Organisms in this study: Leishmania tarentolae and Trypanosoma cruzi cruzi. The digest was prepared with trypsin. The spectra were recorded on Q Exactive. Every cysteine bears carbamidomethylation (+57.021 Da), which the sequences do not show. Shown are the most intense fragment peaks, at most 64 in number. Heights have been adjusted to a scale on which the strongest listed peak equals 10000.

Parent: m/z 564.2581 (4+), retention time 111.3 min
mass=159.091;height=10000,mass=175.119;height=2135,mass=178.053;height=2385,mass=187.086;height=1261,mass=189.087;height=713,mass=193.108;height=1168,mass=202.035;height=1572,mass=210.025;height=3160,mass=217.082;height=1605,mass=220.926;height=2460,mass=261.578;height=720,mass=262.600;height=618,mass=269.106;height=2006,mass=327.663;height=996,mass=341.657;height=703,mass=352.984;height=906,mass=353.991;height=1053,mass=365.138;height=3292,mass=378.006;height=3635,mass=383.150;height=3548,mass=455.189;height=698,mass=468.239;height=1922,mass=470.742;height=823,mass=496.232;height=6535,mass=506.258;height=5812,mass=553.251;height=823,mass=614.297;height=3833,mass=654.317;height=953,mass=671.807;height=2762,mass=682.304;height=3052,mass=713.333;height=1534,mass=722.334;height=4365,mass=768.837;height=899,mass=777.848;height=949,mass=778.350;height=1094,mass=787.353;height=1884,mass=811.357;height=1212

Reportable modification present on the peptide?
None to report.

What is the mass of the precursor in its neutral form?
The m/z less the proton mass (1.00728), all multiplied by 4, is 2253.003 Da.

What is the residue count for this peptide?
It contains 18 residues.

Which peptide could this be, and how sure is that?
  HMNLWETDTDASNNRFFR (99%)

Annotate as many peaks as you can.
immonium W at 159.09; y1 at 175.12; TD-CO internal at 189.09; TD internal at 217.08; b2 at 269.11; b5^2 at 341.66; b3-H2O at 365.14; b3 at 383.15; a4 at 468.24; y7^2 at 470.74; b4 at 496.23; y8^2 at 506.26; y10^2 at 614.30; a5 at 654.32; y11^2 at 671.81; b5 at 682.30; y12-H2O^2 at 713.33; y12^2 at 722.33; y13-H2O^2 at 777.85; y13-NH3^2 at 778.35; b6 at 811.36

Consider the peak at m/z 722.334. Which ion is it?
That's y12^2 at m/z 722.334, in other words the last 12 residues (TDTDASNNRFFR), charge 2+.

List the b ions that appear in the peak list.
b2, b3, b4, b5 and b6.

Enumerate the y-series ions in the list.
y1, y7, y8, y10, y11 and y12.